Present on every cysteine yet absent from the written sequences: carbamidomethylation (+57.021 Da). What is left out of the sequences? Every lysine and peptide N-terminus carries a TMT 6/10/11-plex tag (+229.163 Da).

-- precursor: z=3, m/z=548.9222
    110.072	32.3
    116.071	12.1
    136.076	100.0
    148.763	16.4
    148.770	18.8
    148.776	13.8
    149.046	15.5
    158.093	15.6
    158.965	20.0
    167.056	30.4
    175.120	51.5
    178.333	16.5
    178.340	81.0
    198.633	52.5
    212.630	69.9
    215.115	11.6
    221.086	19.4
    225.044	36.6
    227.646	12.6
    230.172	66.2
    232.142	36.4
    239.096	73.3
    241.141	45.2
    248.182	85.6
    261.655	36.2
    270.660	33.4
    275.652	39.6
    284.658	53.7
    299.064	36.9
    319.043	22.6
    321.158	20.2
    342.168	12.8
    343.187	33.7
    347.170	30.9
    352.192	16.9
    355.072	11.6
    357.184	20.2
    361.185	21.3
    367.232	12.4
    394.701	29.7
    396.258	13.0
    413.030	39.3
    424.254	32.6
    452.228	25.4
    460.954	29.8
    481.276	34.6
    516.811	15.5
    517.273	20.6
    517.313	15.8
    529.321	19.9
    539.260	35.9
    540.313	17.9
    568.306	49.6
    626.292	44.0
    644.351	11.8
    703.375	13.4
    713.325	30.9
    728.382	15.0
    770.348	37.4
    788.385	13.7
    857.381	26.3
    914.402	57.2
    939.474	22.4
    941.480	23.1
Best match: GHGSYGSGSSSGGYR - 99%
Calculated monoisotopic mass: 1643.7491 Da
Error: -2.6 ppm
Backbone bonds with an ion: 11 of 14
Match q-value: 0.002
Measured neutral mass: 1643.745 Da
Specificity: one end was not made by the enzyme
Residues whose order the peaks leave open: G1-H2, G12-Y14
Marked peaks: {"immonium H": 110.07, "immonium Y": 136.08, "y1-NH3": 158.09, "y1": 175.12, "b2 2+": 212.63, "tag ion": 230.17, "b3 2+": 241.14, "b4-H2O 2+": 275.65, "b4 2+": 284.66, "y2-NH3": 321.16, "b5-H2O 2+": 357.18, "b6 2+": 394.70, "a2": 396.26, "b2": 424.25, "y4": 452.23, "b3": 481.28, "y5": 539.26, "a4": 540.31, "b4": 568.31, "y6": 626.29, "y7": 713.33, "y8": 770.35, "y9": 857.38, "y10": 914.40}

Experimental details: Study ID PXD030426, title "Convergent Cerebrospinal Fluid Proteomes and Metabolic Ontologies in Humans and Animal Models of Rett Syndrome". Species in the dataset: Homo sapiens and Rattus norvegicus. The proteins underwent trypsin digestion. These are HCD spectra acquired on Orbitrap Fusion Lumos.